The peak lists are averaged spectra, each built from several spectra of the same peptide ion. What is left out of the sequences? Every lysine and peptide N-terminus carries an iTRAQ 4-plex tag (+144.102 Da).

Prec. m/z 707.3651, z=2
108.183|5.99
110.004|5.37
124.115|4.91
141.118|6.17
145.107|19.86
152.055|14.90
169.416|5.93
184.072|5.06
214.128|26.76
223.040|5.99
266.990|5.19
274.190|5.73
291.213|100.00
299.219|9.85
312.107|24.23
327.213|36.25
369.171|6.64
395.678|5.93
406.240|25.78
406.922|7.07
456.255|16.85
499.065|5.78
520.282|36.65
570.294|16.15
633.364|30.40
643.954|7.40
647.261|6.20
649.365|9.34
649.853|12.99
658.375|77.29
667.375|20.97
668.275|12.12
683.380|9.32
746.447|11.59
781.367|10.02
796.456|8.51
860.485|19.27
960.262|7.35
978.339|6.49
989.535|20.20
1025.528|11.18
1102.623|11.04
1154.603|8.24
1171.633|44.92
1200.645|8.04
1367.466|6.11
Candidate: S[Phospho]IENLLNDK (very strong, 99%)
PTMs: phosphorylation on S1; Elemental formula: C52[13C]6H101N14[15N]2O22P; Monoisotopic mass: 1412.7156 Da; Matched intensity: 66%; Backbone bonds with an ion: 8 of 8; Protein match: Putative autophagy-related protein 11 (ATG11, Q8I659); Protein's organism: Plasmodium falciparum
Peak identities:
| m/z | ion |
|---|---|
| 291.213 | y1 |
| 406.240 | y2 |
| 520.282 | y3 |
| 633.364 | y4 |
| 746.447 | y5 |
| 860.485 | y6 |
| 989.535 | y7 |
| 1102.623 | y8 |
| 312.107 | b1 |
| 668.275 | b4 |
| 781.367 | b5 |
| 274.190 | y1-NH3 |
| 327.213 | b2-H3PO4 |
| 456.255 | b3-H3PO4 |
| 570.294 | b4-H3PO4 |
| 683.380 | b5-H3PO4 |
| 796.456 | b6-H3PO4 |
| 1025.528 | b8-H3PO4 |
| 658.375 | parent-H3PO4(2+) |
| 145.107 | cleaved tag |

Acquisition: The sample analysed here came from Plasmodium falciparum. Ion dissociation was performed by HCD.